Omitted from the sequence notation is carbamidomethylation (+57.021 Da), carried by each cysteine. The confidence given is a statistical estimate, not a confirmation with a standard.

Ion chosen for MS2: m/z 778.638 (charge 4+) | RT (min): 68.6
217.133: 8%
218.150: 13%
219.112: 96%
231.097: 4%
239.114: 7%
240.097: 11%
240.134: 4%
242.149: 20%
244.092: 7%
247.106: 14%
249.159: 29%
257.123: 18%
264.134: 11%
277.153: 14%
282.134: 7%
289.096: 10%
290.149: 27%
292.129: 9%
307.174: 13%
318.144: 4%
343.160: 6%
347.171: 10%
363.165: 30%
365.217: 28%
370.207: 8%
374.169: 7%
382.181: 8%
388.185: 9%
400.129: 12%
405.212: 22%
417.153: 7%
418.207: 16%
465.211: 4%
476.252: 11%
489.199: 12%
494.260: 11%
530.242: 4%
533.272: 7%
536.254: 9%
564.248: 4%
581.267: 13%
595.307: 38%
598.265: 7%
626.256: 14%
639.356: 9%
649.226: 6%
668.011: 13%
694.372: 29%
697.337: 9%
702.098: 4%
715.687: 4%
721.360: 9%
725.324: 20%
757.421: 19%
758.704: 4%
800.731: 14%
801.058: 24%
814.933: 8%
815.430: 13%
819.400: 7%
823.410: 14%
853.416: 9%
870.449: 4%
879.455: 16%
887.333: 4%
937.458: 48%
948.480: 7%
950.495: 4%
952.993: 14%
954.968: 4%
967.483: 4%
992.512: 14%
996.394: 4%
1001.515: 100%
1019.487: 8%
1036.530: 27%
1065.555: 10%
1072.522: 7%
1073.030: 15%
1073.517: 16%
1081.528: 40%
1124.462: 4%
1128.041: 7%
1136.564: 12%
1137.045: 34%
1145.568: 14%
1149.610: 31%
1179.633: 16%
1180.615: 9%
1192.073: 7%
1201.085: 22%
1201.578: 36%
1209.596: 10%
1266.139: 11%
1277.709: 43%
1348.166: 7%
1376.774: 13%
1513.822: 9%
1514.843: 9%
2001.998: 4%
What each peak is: 218.150 (y2) | 365.217 (y3) | 494.260 (y4) | 595.307 (y5) | 694.372 (y6) | 823.410 (y7) | 937.458 (y8) | 1036.530 (y9) | 1149.610 (y10) | 1277.709 (y11) | 639.356 (y11++) | 1376.774 (y12) | 1513.822 (y13) | 757.421 (y13++) | 814.933 (y14++) | 879.455 (y15++) | 952.993 (y16++) | 1001.515 (y17++) | 668.011 (y17+++) | 1081.528 (y18++) | 721.360 (y18+++) | 1145.568 (y19++) | 1266.139 (y21++) | 219.112 (b2) | 290.149 (b3) | 418.207 (b4) | 581.267 (b5) | 476.252 (y4-H2O) | 870.449 (y15-H2O++) | 992.512 (y17-H2O++) | 1072.522 (y18-H2O++) | 1137.045 (y19-NH3++) | 564.248 (b5-NH3) | 231.097 (TE internal) | 242.149 (LQ internal) | 244.092 (NE internal) | 249.159 (YL-CO internal) | 257.123 (QQ internal) | 264.134 (QY-CO internal) | 277.153 (YL internal) | 289.096 (QC internal) | 292.129 (QY internal) | 343.160 (VNE internal) | 347.171 (FAQ internal) | 363.165 (AQY internal) | 370.207 (LQQ internal) | 374.169 (PFE internal) | 405.212 (QYL internal) | 417.153 (QQC internal) | 489.199 (PFED internal) | 533.272 (QYLQ internal) | 626.256 (PFEDH internal) | 725.324 (PFEDHV internal) | 815.430 (y14++ isotope) | 1073.030 (y18-H2O++ isotope)
Ranking:
#1 AFAQYLQQCPFEDHVKLVNEVTEFAK (0.99)
Monoisotopic mass: 3110.5172 Da
Explained intensity: 73%
Bond coverage: 22 of 25
Protein: Albumin (ALB, P02768)
Residues: 50-75
Measured neutral mass: 3110.523 Da
Order not shown by the fragments: A1-F2, L6-Q7, A25-K26

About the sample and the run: Sample species: Homo sapiens. Sample details: material: urine; method: MStern blot, Q Exactive, 75 min gradient, DDA. The experiment used HCD for fragmentation.